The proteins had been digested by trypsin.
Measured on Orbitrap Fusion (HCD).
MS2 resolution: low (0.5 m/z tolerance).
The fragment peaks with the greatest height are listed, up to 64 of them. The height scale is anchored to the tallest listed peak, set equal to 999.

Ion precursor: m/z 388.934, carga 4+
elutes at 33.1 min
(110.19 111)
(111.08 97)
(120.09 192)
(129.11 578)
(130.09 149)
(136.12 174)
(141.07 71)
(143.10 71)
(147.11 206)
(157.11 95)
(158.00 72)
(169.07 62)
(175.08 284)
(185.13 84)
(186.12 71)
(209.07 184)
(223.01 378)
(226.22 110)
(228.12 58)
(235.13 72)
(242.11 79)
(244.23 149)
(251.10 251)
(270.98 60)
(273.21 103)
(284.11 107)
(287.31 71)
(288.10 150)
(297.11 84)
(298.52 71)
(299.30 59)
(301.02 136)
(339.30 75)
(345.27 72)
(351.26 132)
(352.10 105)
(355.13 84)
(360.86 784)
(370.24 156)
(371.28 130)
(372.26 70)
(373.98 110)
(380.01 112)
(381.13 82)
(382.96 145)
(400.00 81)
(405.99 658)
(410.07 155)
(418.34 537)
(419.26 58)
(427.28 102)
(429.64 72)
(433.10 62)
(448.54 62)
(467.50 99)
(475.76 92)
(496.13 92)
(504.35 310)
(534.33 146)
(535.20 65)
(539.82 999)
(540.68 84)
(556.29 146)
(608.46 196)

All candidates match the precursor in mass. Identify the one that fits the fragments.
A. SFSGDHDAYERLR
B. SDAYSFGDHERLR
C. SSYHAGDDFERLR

Best fit: C
In terms of matched b and y ions, the counts are 6 for A, 5 for B and 12 for C.

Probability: 99%
Ions assigned: 539.82 (y9(2+)); 360.86 (y5(2+)); 405.99 (y10(3+)); 418.34 (y6(2+)); 223.01 (y3(2+)); 504.35 (y8(2+)); 175.08 (y1 or b2); 147.11 (a2); 608.46 (y10(2+)); 120.09 (Imm-F); 136.12 (Imm-Y); 288.10 (y2); 556.29 (y4-17); 110.19 (Imm-H); 427.28 (y3-17); 157.11 (y1-18 or b2-18); 475.76 (y7(2+)); 287.31 (y4(2+))